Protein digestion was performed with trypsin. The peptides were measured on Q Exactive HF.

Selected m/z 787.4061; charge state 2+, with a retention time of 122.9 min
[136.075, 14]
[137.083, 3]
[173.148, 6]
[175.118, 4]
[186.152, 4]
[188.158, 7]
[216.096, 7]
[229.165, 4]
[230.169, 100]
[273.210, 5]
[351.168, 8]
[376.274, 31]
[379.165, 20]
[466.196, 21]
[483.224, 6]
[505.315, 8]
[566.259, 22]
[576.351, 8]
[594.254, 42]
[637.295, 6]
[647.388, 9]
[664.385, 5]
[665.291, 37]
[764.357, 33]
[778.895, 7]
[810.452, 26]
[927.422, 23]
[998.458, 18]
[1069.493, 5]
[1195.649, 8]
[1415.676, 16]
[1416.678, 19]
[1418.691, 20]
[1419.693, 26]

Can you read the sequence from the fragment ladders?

Converting the precursor at m/z 787.4061 (2+) to neutral mass gives 1572.798 Da.

Series: y; read from: C-terminus; start: water plus a proton (19.018):
y1 376.274: +357.256 = K(+229.16)
y2 505.315: +129.041 = E
y3 576.351: +71.036 = A
y4 647.388: +71.037 = A
y5 810.452: +163.064 = Y
y ion 1195.649: +385.197 = an open gap
The gap from the last y ion to the whole peptide (MH+) is 378.16, which corresponds to C(+45.99) with the terminal +229.16

b series, reading in from the N-terminus, initial value a proton (1.007):
b1 379.165: +378.158 = C(+45.99) with the terminal +229.16
b2 466.196: +87.031 = S
b3 594.254: +128.058 = Q
b4 665.291: +71.037 = A
b5 764.357: +99.066 = V
b6 927.422: +163.065 = Y
b7 998.458: +71.036 = A
b8 1069.493: +71.035 = A
Spacing between the final b ion and MH+ minus water: 486.30 = a gap consistent with E + K(+229.16)

The peptide assignment is (+229.16)-C(+45.99)SQAVYAAEK(+229.16), for which the calculated mass is 1572.805 Da.

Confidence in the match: 99%
Ions assigned:
* 230.17 = cleaved tag
* 594.25 = b3
* 665.29 = b4
* 764.36 = b5
* 376.27 = y1
* 810.45 = y5
* 927.42 = b6
* 566.26 = a3
* 466.20 = b2
* 379.17 = b1
* 998.46 = b7
* 136.08 = imm(Y)
* 647.39 = y4
* 576.35 = y3
* 505.32 = y2
* 1195.65 = y9
* 351.17 = a1
* 778.90 = precursor-NH3^2
* 216.10 = internal SQ
* 637.30 = a4
* 1069.49 = b8